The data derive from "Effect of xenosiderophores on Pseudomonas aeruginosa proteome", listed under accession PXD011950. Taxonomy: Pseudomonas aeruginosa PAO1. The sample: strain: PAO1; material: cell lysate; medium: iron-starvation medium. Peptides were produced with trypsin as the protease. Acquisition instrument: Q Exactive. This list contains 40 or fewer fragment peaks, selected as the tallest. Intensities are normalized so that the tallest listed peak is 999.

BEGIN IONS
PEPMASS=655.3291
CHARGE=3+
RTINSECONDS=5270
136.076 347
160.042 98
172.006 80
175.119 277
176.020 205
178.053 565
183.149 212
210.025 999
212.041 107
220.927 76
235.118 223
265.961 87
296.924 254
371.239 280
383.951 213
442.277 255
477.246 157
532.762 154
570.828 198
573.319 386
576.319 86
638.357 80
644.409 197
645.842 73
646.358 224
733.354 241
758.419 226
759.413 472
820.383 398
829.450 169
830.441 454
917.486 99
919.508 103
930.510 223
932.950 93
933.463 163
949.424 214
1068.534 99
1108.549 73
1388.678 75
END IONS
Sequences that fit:
- VPLEHPLGTAESC[Carbamidomethyl]MAPVR 99%
Modified residues: carbamidomethylation on C13; Elemental formula: C84H138N24O26S2; Measured neutral mass: 1962.965 Da; Stretches of unproven order: P2-H5, P6-A10, P16-V17
Peaks accounted for:
y1	175.12
y3	371.24
y4	442.28
y5	573.32
y6	733.35
y7	820.38
y8	949.42
y13	1388.68
y17++	932.95
b5	576.32
int. PLEH	477.25